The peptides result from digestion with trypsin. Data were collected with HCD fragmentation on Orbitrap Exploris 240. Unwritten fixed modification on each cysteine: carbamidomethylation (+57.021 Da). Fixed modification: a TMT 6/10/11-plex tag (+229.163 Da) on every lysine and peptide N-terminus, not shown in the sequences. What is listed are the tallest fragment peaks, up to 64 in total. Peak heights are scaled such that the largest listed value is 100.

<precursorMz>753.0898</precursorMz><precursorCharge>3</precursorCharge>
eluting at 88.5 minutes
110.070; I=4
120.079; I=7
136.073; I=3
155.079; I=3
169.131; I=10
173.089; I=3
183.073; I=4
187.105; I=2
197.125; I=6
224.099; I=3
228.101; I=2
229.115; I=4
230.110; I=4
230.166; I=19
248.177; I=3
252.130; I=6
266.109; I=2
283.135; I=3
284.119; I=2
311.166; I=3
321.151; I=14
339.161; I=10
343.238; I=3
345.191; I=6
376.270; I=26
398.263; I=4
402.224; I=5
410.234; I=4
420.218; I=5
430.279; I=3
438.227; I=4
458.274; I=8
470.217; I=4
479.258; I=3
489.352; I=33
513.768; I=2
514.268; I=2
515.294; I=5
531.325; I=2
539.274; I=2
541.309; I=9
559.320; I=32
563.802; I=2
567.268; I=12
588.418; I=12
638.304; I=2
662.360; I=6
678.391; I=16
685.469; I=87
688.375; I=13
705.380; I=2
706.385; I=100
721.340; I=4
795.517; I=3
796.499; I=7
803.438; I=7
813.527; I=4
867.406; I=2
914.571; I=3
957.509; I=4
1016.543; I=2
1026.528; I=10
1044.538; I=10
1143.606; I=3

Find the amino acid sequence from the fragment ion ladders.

A neutral mass of 2256.248 Da follows from the precursor at m/z 753.0898 with charge 3+.

Reading the y ions from the C-terminus, with water plus a proton (19.018) as the start:
y1 376.270: +357.252 = K(+229.16)
y2 489.352: +113.082 = L/I
y3 588.418: +99.066 = V
y4 685.469: +97.051 = P
y5 813.527: +128.058 = Q
y6 914.571: +101.044 = T
Interval from the last y ion to the full peptide (MH+): 1342.68 = a stretch of undetermined residues

b series, read from the N-terminus, beginning at a proton (1.007):
b1 345.191: +344.184 = D with the terminal +229.16
b2 458.274: +113.083 = L/I
b3 559.320: +101.046 = T
b4 706.385: +147.065 = F
b5 803.438: +97.053 = P
b7 957.509: +154.071 = tentatively G + P, order unknown
b8 1044.538: +87.029 = S
b9 1143.606: +99.068 = V

Between the cleavages of b 1143.606 and y 914.571, by the precursor mass: 200.09 = tentatively A + E, order unknown

These singly charged ions give only part of the sequence: DLTFP<154.071>SV<200.09>TQPVLK. I and L are not distinguished.

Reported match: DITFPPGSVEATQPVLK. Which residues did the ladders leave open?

154.071 = PG (calculated 154.074)
200.09 = EA (calculated 200.080)
Peptide mass: 2256.277 Da (calculated).

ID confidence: 99%
Fragment annotation: F immonium 120.079, internal PG 155.079, internal PV-CO 169.131, internal AT 173.089, internal SV 187.105, internal PV 197.125, internal VE 229.115, internal TQ 230.110, whole tag 230.166, internal PPG 252.130, internal PPGS 339.161, y4++ 343.238, b1 345.191, y1 376.270, a2 430.279, internal PPGSV 438.227, b2 458.274, internal PGSVE 470.217, y2 489.352, a3 531.325, b3-H2O 541.309, b3 559.320, internal PPGSVE 567.268, y3 588.418, a4 678.391, y4 685.469, b4-H2O 688.375, b4 706.385, y5-NH3 796.499, b5 803.438, y5 813.527, y6 914.571, b7 957.509, a8 1016.543, b8-H2O 1026.528, b8 1044.538, b9 1143.606